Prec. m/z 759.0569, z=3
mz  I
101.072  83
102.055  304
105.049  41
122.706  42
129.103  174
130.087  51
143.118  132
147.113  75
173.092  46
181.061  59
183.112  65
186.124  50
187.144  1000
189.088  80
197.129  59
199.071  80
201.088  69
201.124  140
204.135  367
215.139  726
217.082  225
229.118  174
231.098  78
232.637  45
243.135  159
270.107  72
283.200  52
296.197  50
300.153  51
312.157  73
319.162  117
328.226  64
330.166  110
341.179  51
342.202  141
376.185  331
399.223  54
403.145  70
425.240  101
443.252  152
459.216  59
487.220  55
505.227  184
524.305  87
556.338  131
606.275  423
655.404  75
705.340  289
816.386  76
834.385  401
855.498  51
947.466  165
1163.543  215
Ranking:
1. TLIDLVAESGISELEVTEGDGK (prob. 99%)
Modifications: none | Molecular formula: C97H163N23O39 | Calculated mass: 2274.1479 Da | Precursor error: +0.4 ppm
Identified fragments: 102.055: immonium E, 129.103: y1-H2O+, 130.087: y1-NH3+, 147.113: y1+, 173.092: AE-CO internal, 183.112: IS-H2O internal, 186.124: y2-H2O+, 187.144: a2+, 189.088: ES-CO internal, 197.129: b2-H2O+, 199.071: ES-H2O internal, 201.088: AE internal, 201.124: IS internal, 204.135: y2+, 215.139: b2+, 217.082: ES internal, 229.118: ID internal, 231.098: TE internal, 243.135: EL internal, 312.157: ISE-H2O internal, 319.162: y3+, 328.226: b3+, 330.166: ISE internal, 342.202: LID internal, 376.185: y4+, 399.223: DLVA internal, 403.145: TEGD internal, 425.240: b4-H2O+, 443.252: b4+, 487.220: y5-H2O+, 505.227: y5+, 556.338: b5+, 606.275: y6+, 655.404: b6+, 705.340: y7+, 816.386: y8-H2O+, 834.385: y8+, 947.466: y9+, 1163.543: y11+

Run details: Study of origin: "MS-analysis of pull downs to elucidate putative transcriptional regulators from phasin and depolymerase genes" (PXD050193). The sample derives from Cupriavidus necator H16. Conditions of this sample: strain: Re2058/pCB113 (derived from H16); material: promoter pull-down eluate from crude protein extract; medium: mineral salts medium with canola oil and urea; treatment: promoter DNA pull-down. enzyme=trypsin. For these measurements the instrument was Q Exactive HF. Fragment peaks have been charge-reduced to 1+ wherever their charge could be determined.